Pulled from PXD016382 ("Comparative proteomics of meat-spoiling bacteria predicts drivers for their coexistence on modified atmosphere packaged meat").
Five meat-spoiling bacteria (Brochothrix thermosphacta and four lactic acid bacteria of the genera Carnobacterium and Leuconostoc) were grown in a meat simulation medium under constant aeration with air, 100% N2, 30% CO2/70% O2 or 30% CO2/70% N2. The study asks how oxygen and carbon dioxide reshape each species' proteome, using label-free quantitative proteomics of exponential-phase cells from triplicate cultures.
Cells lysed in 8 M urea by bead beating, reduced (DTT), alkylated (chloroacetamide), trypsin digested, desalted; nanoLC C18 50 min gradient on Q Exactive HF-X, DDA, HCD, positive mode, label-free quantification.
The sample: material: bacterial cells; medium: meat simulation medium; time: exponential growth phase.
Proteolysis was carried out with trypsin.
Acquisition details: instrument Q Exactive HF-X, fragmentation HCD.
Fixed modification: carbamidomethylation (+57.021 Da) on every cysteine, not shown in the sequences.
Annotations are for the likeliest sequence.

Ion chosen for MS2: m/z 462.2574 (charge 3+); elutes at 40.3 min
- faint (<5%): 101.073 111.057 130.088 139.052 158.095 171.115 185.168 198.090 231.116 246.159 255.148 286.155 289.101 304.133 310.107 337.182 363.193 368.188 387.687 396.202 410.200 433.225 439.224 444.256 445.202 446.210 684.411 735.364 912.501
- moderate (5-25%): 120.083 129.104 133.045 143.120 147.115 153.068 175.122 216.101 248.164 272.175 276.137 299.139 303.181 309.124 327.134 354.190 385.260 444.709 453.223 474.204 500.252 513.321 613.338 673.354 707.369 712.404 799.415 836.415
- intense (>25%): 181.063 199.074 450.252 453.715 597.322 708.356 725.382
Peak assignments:
ion	m/z
y1 +R	175.12
y2 +P	272.18
y3 +L	385.26
y4 +Q	513.32
y5 +C	673.35
y5^2	337.18
b4	500.25
b5 +I	613.34
b6 +V	712.40
y1-NH3	158.10
y2-NH3	255.15
b2-NH3^2	120.08
a6	684.41
immonium Q	101.07
immonium C(cam)	133.05
Match: VREDIVCQLPR [firm]
Modifications: only the fixed ones
Chemical formula: C58H101N19O18S
Calculated mass: 1383.7293 Da
Intensity explained: 21%
Backbone bonds with an ion: 7 of 10
From protein: Ribosomal RNA small subunit methyltransferase G (rsmG, A0AAW9JVH6)
Location: 196-206
Organism: Carnobacterium maltaromaticum
Measured neutral mass: 1383.750 Da
Order not shown by the fragments: V1-D4